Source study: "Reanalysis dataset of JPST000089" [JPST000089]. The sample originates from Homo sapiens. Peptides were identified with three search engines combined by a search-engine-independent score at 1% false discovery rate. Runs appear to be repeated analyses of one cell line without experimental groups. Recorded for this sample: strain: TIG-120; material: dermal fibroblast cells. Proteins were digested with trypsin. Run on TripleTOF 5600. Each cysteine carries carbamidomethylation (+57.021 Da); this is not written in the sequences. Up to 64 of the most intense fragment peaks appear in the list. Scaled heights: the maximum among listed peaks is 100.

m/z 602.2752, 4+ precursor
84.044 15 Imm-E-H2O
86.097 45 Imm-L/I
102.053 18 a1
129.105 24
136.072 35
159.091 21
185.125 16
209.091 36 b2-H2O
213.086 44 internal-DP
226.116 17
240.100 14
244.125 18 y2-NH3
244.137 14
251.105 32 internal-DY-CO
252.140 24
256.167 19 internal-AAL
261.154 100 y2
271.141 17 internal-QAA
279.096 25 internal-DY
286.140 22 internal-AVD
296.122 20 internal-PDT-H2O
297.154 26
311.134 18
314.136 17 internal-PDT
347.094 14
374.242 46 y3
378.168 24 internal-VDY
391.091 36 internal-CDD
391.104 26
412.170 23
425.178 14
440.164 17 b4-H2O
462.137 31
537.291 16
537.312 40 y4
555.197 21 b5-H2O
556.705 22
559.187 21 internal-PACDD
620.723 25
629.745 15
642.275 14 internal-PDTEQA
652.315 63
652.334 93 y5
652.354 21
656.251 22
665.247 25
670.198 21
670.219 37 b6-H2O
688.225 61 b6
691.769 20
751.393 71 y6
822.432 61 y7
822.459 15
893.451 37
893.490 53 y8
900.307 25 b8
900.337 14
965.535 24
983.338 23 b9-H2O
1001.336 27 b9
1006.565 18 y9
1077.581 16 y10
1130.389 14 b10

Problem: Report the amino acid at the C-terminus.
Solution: Lysine, i.e. K.

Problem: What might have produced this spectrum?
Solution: EPACDDPDTEQAALAAVDYINK
Certainty: 0.99

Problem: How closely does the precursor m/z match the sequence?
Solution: The error is +1.0 ppm relative to the theoretical m/z of 602.2746.

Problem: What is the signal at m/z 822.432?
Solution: It is y7 at m/z 822.432: the last 7 residues (AVDYINK), charge 1+.